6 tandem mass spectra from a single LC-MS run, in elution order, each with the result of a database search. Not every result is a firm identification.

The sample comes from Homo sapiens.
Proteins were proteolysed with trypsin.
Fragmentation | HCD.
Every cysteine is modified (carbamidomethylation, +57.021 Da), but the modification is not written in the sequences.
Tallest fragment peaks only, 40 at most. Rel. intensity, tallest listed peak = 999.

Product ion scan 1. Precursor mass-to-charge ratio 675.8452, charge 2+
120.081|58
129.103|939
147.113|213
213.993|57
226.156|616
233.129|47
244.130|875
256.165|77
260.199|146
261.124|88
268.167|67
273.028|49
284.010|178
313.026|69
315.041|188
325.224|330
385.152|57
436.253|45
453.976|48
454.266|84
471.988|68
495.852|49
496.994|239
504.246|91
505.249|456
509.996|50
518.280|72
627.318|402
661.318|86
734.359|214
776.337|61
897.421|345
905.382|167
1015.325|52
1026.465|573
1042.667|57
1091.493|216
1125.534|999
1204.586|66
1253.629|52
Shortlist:
1) PKVEYSEEELK, 0.99
Elemental formula: C60H95N13O22 | Monoisotopic mass: 1349.6715 Da | Matched intensity: 62% | Bond coverage: 8 of 10 | Order not shown by the fragments: S6-E7
Fragment ions:
120.081|58 unknown
129.103|939 y1-H2O
147.113|213 y1
213.993|57 unknown
226.156|616 b2
233.129|47 unknown
244.130|875 unknown
256.165|77 unknown
260.199|146 y2
261.124|88 unknown
268.167|67 unknown
273.028|49 unknown
284.010|178 unknown
313.026|69 unknown
315.041|188 unknown
325.224|330 b3
385.152|57 unknown
436.253|45 b4-H2O
453.976|48 unknown
454.266|84 b4
471.988|68 unknown
495.852|49 unknown
496.994|239 unknown
504.246|91 unknown
505.249|456 unknown
509.996|50 unknown
518.280|72 y4
627.318|402 y10++
661.318|86 unknown
734.359|214 y6
776.337|61 unknown
897.421|345 y7
905.382|167 unknown
1015.325|52 unknown
1026.465|573 y8
1042.667|57 unknown
1091.493|216 b9
1125.534|999 y9
1204.586|66 b10
1253.629|52 y10

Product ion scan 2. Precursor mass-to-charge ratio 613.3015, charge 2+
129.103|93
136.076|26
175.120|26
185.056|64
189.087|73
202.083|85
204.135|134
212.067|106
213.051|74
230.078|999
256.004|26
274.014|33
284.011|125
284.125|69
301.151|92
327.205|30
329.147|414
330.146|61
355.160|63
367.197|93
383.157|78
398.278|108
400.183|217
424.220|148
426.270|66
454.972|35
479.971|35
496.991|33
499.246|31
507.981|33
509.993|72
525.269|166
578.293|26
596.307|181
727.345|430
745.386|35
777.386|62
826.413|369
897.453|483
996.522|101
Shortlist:
1) DNVAVMATGYGK, 0.99
Elemental formula: C52H84N14O18S | Monoisotopic mass: 1224.5809 Da | Matched intensity: 81% | Bond coverage: 9 of 11 | Order not shown by the fragments: D1-N2, G11-K12
Fragment ions:
129.103|93 y1-H2O
136.076|26 Imm-Y
175.120|26 unknown
185.056|64 unknown
189.087|73 unknown
202.083|85 a2
204.135|134 y2
212.067|106 b2-H2O
213.051|74 b2-NH3
230.078|999 b2
256.004|26 unknown
274.014|33 unknown
284.011|125 unknown
284.125|69 unknown
301.151|92 a3
327.205|30 unknown
329.147|414 b3
330.146|61 unknown
355.160|63 unknown
367.197|93 y3
383.157|78 b4-NH3
398.278|108 unknown
400.183|217 b4
424.220|148 y4
426.270|66 unknown
454.972|35 unknown
479.971|35 unknown
496.991|33 unknown
499.246|31 b5
507.981|33 unknown
509.993|72 unknown
525.269|166 y5
578.293|26 y6-H2O
596.307|181 y6
727.345|430 y7
745.386|35 unknown
777.386|62 unknown
826.413|369 y8
897.453|483 y9
996.522|101 y10

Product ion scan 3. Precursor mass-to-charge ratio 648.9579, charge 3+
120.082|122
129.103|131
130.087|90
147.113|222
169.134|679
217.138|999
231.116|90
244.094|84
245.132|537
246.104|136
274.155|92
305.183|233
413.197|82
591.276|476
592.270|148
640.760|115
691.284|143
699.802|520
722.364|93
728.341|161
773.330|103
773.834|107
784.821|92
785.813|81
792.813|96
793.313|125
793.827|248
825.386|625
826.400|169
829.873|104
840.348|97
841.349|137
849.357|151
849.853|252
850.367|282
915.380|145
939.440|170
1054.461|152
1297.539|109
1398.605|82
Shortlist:
1) (+42.01)-IMLFTNEDNPHGNDSAK, 0.90
Elemental formula: C82H125N23O30S | Monoisotopic mass: 1943.8683 Da | Matched intensity: 63% | Bond coverage: 11 of 16 | Order not shown by the fragments: I1-M2, N6-E7, G12-D14, S15-A16
Fragment ions:
120.082|122 Imm-F
129.103|131 y1-H2O
130.087|90 y1-NH3
147.113|222 y1
169.134|679 unknown
217.138|999 int ML-CO
231.116|90 unknown
244.094|84 int NE
245.132|537 int ML
246.104|136 unknown
274.155|92 unknown
305.183|233 y3
413.197|82 y8++
591.276|476 y6
592.270|148 unknown
640.760|115 y12-NH3++
691.284|143 y13-NH3++
699.802|520 y13++
722.364|93 unknown
728.341|161 y7
773.330|103 y14++
773.834|107 y14++ 13C
784.821|92 unknown
785.813|81 unknown
792.813|96 unknown
793.313|125 unknown
793.827|248 unknown
825.386|625 y8
826.400|169 unknown
829.873|104 y15++
840.348|97 unknown
841.349|137 unknown
849.357|151 unknown
849.853|252 unknown
850.367|282 unknown
915.380|145 unknown
939.440|170 y9
1054.461|152 y10
1297.539|109 y12
1398.605|82 y13

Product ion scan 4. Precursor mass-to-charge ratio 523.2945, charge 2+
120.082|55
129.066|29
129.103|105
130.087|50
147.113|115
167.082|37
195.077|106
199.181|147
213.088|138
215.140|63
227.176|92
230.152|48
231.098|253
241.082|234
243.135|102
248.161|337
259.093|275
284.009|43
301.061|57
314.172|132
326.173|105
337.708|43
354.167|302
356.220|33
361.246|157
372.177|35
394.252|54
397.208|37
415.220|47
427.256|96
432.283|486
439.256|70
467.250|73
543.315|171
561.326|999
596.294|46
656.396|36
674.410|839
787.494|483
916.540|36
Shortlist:
1) Q(+0.98)ELLEALTK, 0.99
Elemental formula: C46H80N10O17 | Monoisotopic mass: 1044.5703 Da | Matched intensity: 90% | Bond coverage: 8 of 8 | Order not shown by the fragments: none
Fragment ions:
120.082|55 unknown
129.066|29 unknown
129.103|105 y1-H2O
130.087|50 y1-NH3
147.113|115 y1
167.082|37 unknown
195.077|106 unknown
199.181|147 int LL-CO
213.088|138 unknown
215.140|63 int LT
227.176|92 int LL
230.152|48 y2-H2O
231.098|253 a2
241.082|234 b2-H2O
243.135|102 int EL
248.161|337 y2
259.093|275 b2
284.009|43 unknown
301.061|57 unknown
314.172|132 int LEA
326.173|105 unknown
337.708|43 y6++
354.167|302 b3-H2O
356.220|33 int ELL
361.246|157 y3
372.177|35 b3
394.252|54 y7++
397.208|37 unknown
415.220|47 int EALT
427.256|96 int LLEA
432.283|486 y4
439.256|70 unknown
467.250|73 b4-H2O
543.315|171 y5-H2O
561.326|999 y5
596.294|46 b5-H2O
656.396|36 y6-H2O
674.410|839 y6
787.494|483 y7
916.540|36 y8

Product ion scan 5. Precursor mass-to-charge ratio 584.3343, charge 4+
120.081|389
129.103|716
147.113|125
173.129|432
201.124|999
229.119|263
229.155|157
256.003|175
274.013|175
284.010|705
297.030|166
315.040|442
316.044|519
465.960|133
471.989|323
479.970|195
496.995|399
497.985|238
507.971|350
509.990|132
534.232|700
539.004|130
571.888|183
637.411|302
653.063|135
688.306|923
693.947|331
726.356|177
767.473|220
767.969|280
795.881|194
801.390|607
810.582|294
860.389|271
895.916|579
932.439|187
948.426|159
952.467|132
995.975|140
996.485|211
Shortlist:
1) RFDDPGLM(+15.99)LMGFKPLVLLKK, 0.90
Elemental formula: C109H180N26O26S2 | Monoisotopic mass: 2333.3004 Da | Matched intensity: 40% | Bond coverage: 8 of 19 | Order not shown by the fragments: R1-D4, P5-G6, G11-K13, P14-K19
Fragment ions:
120.081|389 Imm-F
129.103|716 y1-H2O
147.113|125 y1
173.129|432 unknown
201.124|999 unknown
229.119|263 unknown
229.155|157 unknown
256.003|175 unknown
274.013|175 unknown
284.010|705 unknown
297.030|166 unknown
315.040|442 unknown
316.044|519 unknown
465.960|133 unknown
471.989|323 unknown
479.970|195 unknown
496.995|399 unknown
497.985|238 unknown
507.971|350 unknown
509.990|132 unknown
534.232|700 b4
539.004|130 unknown
571.888|183 y10++
637.411|302 y11++
653.063|135 unknown
688.306|923 b6
693.947|331 y12++
726.356|177 unknown
767.473|220 y13++
767.969|280 y13++ 13C
795.881|194 unknown
801.390|607 b7
810.582|294 y7
860.389|271 unknown
895.916|579 unknown
932.439|187 unknown
948.426|159 b8
952.467|132 unknown
995.975|140 unknown
996.485|211 unknown

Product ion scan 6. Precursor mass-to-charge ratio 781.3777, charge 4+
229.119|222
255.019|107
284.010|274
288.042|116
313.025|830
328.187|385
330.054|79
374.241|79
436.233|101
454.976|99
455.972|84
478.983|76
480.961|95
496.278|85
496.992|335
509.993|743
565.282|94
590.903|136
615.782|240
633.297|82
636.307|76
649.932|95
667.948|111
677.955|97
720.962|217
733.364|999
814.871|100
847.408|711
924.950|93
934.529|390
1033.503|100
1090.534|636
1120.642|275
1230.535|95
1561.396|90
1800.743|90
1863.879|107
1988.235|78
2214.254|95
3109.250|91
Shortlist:
1) TEQGGAHFSVSSLAEGSVTSVGSVNPAENFR at M+1, 0.60
2) something else, 0.40
Fragment ions:
229.119|222 unknown
255.019|107 unknown
284.010|274 unknown
288.042|116 unknown
313.025|830 unknown
328.187|385 unknown
330.054|79 unknown
374.241|79 unknown
436.233|101 y3
454.976|99 unknown
455.972|84 unknown
478.983|76 unknown
480.961|95 unknown
496.278|85 unknown
496.992|335 unknown
509.993|743 unknown
565.282|94 y4
590.903|136 unknown
615.782|240 unknown
633.297|82 unknown
636.307|76 y5
649.932|95 unknown
667.948|111 unknown
677.955|97 unknown
720.962|217 unknown
733.364|999 y6
814.871|100 b17-NH3++
847.408|711 y7
924.950|93 unknown
934.529|390 unknown
1033.503|100 y9
1090.534|636 y10
1120.642|275 unknown
1230.535|95 unknown
1561.396|90 unknown
1800.743|90 unknown
1863.879|107 unknown
1988.235|78 unknown
2214.254|95 unknown
3109.250|91 unknown